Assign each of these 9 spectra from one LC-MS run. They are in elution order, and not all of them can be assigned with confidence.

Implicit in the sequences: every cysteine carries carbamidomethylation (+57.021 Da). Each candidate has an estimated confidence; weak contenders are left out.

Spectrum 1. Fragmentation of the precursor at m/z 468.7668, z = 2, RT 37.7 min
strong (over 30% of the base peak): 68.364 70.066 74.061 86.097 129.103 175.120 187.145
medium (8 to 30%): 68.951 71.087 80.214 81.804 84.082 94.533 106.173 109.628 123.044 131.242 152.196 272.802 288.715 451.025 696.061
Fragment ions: no ion series assigned
Peptide: unidentified

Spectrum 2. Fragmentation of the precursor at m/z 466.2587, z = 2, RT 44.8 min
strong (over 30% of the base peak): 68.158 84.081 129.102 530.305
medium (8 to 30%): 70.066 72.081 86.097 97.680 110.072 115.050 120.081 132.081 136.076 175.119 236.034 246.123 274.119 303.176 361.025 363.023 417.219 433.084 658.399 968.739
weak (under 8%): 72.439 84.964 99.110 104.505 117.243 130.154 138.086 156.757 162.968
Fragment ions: 175.119: y1 +R, 303.176: y3 +AG, 417.219: y4 +N, 530.305: y5 +I, 658.399: y6 +K, 274.119: b2 +SW, 246.123: a2, 84.081: imm(K-NH3), 86.097: imm(L/I)
Peptide: SWKINAGR
Conf.: probable, 95%
Close rivals: nothing close

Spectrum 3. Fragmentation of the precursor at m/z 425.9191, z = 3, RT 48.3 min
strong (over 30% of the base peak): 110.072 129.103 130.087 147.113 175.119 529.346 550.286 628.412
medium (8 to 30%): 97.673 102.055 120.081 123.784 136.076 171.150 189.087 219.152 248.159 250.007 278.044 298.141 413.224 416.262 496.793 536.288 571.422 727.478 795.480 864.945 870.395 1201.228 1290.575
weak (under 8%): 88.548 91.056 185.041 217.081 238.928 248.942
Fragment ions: no ion series assigned
Peptide: unidentified
Several fragments fit a peptide of similar m/z: RQQHVVLLQR, 3+, precursor 426.26. Ions: 175.119: y1, 413.224: b3, 416.262: y3, 529.346: y4, 550.286: b4, 628.412: y5, 727.478: y6

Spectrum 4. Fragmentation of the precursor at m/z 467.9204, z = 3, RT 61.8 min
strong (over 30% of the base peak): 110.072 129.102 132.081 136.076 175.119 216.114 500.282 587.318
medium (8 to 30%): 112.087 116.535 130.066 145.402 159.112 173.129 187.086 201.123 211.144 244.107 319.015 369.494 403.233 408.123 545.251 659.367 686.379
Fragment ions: 175.119: y1 +R, 403.233: y3 +LD, 500.282: y4 +P, 587.318: y5 +S, 686.379: y6 +V, 244.107: b2 +GW, 216.114: a2, 173.129: internal-TV-CO, 201.123: internal-TV, 211.144: internal-PL, 112.087: imm(R-NH3)
Peptide: GWKDKTVSPLDR
Conf.: secure, 98%
Close rivals: nothing close

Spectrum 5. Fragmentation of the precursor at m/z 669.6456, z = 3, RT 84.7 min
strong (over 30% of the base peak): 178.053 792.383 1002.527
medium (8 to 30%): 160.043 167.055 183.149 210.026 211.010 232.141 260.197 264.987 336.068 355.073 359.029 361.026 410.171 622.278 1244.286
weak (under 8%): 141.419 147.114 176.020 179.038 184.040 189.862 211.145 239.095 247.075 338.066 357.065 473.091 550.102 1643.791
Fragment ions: no ion series assigned
Peptide: no confident match

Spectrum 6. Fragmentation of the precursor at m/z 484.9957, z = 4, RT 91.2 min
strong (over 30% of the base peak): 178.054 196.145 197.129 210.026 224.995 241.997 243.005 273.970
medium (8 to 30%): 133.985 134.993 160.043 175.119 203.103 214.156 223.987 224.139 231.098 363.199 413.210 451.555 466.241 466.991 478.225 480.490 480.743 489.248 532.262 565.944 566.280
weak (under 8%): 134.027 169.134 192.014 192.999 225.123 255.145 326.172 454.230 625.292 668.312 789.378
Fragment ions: no ion series assigned
Peptide: not identified

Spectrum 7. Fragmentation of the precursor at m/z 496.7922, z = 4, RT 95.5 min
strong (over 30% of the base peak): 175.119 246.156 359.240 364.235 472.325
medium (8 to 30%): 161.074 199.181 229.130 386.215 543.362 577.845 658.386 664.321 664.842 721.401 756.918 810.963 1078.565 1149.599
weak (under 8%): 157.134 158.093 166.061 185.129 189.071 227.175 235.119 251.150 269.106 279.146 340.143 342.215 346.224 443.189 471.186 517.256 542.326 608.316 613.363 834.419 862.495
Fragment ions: no ion series assigned
Peptide: no peptide assigned

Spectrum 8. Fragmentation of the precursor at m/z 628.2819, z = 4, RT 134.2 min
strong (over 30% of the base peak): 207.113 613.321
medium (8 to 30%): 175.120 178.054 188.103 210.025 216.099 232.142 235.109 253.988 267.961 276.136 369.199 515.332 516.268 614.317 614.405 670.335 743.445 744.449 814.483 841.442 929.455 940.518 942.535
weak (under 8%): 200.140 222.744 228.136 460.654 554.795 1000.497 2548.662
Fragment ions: no ion series assigned
Peptide: no peptide assigned

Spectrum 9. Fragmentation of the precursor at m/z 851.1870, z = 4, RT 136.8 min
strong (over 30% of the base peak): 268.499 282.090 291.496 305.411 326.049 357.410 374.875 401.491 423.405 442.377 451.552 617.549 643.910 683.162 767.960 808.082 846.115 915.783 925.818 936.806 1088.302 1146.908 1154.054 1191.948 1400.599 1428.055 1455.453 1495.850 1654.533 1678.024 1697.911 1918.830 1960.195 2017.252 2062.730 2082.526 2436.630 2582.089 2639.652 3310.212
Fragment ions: no ion series assigned
Peptide: none found

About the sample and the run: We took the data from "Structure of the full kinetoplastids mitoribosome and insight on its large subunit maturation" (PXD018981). The study covers Leishmania tarentolae and Trypanosoma cruzi cruzi. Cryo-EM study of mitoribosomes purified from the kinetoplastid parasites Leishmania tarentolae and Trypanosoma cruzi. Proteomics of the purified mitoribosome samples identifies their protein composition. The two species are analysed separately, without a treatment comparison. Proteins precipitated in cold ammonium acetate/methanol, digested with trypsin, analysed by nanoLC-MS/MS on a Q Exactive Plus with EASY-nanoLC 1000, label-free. Protein cleavage by trypsin.